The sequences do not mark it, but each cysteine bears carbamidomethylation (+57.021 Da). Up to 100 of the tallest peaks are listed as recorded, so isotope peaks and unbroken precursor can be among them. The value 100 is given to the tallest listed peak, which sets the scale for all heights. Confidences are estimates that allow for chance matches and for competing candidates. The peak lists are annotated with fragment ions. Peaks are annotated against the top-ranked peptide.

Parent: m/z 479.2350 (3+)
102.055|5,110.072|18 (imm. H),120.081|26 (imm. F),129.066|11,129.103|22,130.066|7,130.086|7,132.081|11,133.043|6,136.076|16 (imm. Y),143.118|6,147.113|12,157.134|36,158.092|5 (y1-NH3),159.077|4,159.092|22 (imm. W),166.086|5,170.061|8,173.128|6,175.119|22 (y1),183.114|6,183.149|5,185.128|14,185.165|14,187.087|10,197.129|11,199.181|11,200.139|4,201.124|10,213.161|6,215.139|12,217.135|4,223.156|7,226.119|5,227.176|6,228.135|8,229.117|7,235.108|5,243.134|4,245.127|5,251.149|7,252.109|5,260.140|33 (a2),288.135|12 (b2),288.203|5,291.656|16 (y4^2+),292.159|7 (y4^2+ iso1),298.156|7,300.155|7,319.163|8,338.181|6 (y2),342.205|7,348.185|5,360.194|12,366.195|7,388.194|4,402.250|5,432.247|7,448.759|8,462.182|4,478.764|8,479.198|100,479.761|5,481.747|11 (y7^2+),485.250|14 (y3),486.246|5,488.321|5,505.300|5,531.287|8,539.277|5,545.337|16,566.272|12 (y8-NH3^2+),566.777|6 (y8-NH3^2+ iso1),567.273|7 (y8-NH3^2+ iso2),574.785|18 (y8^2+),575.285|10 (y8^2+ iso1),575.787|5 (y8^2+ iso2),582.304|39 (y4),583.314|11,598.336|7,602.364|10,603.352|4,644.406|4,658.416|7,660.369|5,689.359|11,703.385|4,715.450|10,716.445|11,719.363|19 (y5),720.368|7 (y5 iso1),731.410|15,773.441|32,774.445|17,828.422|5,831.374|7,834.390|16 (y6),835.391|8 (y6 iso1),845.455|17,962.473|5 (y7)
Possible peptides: {"TWWKDHPFYR": "99%"}
Chemical formula: C71H90N18O15
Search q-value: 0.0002
Organism: Vibrio cholerae
Measured neutral mass: 1434.683 Da
Residues the ladder does not order: T1-W2

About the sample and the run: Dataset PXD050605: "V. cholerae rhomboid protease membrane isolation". Taxonomy: Vibrio cholerae O1 biovar El Tor str. N16961. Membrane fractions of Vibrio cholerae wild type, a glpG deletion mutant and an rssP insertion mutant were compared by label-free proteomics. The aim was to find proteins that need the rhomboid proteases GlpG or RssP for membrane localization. Sample details: strain: N16961; material: membrane fraction; fraction: gel band 10. The peptides result from digestion with trypsin. Instrument = Orbitrap Fusion Lumos.